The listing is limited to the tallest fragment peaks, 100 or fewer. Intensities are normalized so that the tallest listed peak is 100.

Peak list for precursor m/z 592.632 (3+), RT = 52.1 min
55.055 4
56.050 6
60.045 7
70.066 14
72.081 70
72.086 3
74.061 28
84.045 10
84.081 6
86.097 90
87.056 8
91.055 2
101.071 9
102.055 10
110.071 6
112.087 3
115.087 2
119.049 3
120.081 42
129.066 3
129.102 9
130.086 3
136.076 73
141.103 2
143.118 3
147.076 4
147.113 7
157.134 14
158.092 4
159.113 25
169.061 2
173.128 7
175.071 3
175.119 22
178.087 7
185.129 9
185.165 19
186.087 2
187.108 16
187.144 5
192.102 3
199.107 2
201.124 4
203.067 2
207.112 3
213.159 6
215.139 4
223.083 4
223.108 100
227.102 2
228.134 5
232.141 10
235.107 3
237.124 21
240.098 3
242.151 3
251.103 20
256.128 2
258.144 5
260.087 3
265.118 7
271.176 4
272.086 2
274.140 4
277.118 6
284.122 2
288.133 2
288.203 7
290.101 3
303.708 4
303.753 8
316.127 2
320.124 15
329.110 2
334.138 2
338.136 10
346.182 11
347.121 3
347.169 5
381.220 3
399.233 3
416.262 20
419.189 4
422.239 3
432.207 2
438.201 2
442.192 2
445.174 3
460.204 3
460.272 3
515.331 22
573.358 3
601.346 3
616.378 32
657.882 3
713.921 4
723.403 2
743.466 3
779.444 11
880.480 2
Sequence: SYSVSSDGLTYTVQLR
Posterior probability: 99%
PTMs: none
Elemental formula: C77H122N20O28
Monoisotopic mass: 1774.8737 Da
Backbone bonds with an ion: 8 of 15
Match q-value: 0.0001
Precursor neutral mass: 1774.874 Da
Order not fixed by the main ion series: S1-Y2, V4-T10
Fragment assignments: a1 = 60.045, V immonium = 72.081, T immonium = 74.061, Q-NH3 immonium = 84.045, L/I immonium = 86.097, Q immonium = 101.071, R-NH3 immonium = 112.087, Y immonium = 136.076, internal SS-CO = 147.076, y1-NH3 = 158.092, internal SV-CO = 159.113, internal TV-CO = 173.128, internal SS = 175.071, y1 = 175.119, internal SV = 187.108, internal LT-CO = 187.144, internal TV = 201.124, internal SD = 203.067, internal LT = 215.139, a2 = 223.108, internal VQ = 228.134, internal TY-CO = 237.124, internal QL = 242.151, b2 = 251.103, internal SVS-H2O = 256.128, internal SDG = 260.087, internal TY = 265.118, y2-NH3 = 271.176, internal SSD-H2O = 272.086, internal SVS = 274.140, y2 = 288.203, internal SSD = 290.101, b3-H2O = 320.124, b3 = 338.136, internal SSDG = 347.121, y6-H2O^2 = 381.220, y3-NH3 = 399.233, y3 = 416.262, b4-H2O = 419.189, y4 = 515.331, y5 = 616.378, y6 = 779.444

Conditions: The sample analysed here came from Fructobacillus tropaeoli. The sample: strain: CRL 2034; material: cell-free extract; medium: MRSf; time: 24 h growth; extract: size-exclusion chromatography selenium peak fraction, trypsin digest. The proteins were cleaved with trypsin. Fragmentation by HCD; spectra measured on Q Exactive HF.